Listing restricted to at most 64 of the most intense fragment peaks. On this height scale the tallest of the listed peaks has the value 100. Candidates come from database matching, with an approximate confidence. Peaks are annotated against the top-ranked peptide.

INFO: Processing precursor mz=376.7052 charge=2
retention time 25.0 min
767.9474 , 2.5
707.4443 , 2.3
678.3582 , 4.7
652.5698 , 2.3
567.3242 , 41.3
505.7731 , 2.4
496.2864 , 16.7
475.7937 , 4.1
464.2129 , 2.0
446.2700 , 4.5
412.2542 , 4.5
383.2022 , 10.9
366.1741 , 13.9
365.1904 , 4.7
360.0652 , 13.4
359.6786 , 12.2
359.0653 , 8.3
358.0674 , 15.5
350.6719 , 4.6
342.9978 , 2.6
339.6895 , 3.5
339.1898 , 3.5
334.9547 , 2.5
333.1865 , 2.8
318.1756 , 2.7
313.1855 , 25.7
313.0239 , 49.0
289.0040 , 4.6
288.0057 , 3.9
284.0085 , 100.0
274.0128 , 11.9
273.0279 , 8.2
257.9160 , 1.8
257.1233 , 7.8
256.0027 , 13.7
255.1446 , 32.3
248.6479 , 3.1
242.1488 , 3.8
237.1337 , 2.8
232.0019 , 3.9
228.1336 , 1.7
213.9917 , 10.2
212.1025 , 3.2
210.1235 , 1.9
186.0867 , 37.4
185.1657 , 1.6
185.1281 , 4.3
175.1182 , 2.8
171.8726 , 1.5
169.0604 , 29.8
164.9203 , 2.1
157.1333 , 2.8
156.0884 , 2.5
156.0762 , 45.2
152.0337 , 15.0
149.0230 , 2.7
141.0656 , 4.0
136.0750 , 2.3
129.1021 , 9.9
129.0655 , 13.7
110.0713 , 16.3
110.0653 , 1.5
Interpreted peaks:
110.0713	imm(H)
156.0762	y1
169.0604	b2-NH3
186.0867	b2
237.1337	y2-H2O
248.6479	y4++
255.1446	y2
257.1233	b3
313.1855	internal QAL
365.1904	y3-H2O
366.1741	y3-NH3
383.2022	y3
412.2542	internal ALQV
496.2864	y4
567.3242	y5
678.3582	y6-NH3
Proposed sequence: GQALQVH
Estimated probability: 98%
Precursor mass error: -2.4 ppm
Matched intensity: 44%
Bonds covered: 5 of 6
Species: Homo sapiens
Residues whose order the peaks leave open: G1-Q2

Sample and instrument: The sample was obtained from Homo sapiens. The fragments were produced by HCD.